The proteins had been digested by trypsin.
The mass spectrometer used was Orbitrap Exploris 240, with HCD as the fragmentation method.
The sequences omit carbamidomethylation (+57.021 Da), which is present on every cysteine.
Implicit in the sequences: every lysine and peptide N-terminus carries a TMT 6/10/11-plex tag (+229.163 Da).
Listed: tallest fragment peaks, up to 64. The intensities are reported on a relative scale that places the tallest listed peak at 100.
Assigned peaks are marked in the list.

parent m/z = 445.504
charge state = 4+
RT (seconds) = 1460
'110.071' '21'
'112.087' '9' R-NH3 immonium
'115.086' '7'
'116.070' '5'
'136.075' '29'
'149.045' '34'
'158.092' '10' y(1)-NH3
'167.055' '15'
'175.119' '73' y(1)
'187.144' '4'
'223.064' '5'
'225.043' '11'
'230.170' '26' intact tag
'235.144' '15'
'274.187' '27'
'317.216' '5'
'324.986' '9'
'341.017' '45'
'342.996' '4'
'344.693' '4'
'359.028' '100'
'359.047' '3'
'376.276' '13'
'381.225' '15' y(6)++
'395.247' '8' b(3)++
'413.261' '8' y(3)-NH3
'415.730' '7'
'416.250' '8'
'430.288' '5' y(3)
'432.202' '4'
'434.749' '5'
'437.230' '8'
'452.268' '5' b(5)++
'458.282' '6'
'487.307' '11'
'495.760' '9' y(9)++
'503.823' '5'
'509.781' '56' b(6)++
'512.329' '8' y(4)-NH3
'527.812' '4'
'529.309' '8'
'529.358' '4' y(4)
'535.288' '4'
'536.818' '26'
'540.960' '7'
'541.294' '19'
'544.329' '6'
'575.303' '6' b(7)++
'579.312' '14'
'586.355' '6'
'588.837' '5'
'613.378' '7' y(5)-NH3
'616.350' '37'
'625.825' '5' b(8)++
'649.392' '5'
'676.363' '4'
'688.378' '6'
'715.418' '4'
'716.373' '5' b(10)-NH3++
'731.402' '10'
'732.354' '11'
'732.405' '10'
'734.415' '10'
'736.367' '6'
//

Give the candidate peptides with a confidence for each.
KSDGGDMTVVRR
P(correct): 99%

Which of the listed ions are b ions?
b3, b5, b6, b7 and b8.

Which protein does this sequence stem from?
Low-density lipoprotein receptor-related protein 2 (Lrp2, A2ARV4), residues 940 to 951.

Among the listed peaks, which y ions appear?
y1, y3, y4, y6 and y9.